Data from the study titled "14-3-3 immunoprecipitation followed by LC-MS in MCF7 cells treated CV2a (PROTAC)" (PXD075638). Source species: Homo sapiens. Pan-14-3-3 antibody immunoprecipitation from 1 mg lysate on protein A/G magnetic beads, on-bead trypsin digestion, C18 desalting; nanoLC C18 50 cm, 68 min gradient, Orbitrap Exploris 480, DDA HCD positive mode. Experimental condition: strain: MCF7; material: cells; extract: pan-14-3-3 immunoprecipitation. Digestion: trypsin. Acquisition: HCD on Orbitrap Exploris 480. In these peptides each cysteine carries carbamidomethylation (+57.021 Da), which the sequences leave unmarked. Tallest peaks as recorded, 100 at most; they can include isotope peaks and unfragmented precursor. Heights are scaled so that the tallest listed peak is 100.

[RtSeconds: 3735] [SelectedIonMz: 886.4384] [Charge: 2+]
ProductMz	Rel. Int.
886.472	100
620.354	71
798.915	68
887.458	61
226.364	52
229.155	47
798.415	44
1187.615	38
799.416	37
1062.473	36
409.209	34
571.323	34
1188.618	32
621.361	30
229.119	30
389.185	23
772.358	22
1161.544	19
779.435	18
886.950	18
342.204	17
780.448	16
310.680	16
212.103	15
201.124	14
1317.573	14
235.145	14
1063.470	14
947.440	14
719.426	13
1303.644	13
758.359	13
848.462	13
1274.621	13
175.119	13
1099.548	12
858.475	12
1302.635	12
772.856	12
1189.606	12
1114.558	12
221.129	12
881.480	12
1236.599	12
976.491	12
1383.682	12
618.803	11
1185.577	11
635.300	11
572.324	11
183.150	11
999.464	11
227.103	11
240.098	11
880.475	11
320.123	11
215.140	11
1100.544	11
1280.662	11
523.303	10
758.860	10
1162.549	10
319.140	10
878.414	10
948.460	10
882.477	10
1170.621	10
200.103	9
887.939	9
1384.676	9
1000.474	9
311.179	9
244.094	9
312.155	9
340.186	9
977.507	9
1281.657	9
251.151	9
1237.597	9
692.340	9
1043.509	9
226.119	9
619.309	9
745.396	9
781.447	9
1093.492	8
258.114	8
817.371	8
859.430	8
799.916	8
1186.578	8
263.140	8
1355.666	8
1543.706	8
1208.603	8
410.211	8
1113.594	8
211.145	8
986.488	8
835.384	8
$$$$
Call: VELLSHFGSEHFCPL [90%]
Chemical formula: C81H118N20O23S; Precursor error: +12.6 ppm; Intensity explained: 18%; Bond coverage: 8 of 14; Protein match: SUN domain-containing ossification factor (SUCO, Q9UBS9); Position in protein: 429-443; Taxon: Homo sapiens; Peptide ends: one end was not made by the enzyme; Order not fixed by the main ion series: V1-E2, S5-H6, F7-E10, P14-L15
Fragment annotation:
- 201.124: a2
- 211.145: y2-H2O
- 229.119: b2
- 229.155: y2
- 342.204: b3
- 389.185: y3
- 618.803: b11^2
- 619.309: b11^2 13C
- 692.340: b12^2
- 772.358: b13^2
- 772.856: b13^2 13C
- 1093.492: y9
- 1099.548: b10
- 1100.544: b10 13C
- 1208.603: a11
- 1236.599: b11
- 1237.597: b11 13C
- 1317.573: y11
- 1383.682: b12
- 1384.676: b12 13C
- 1543.706: b13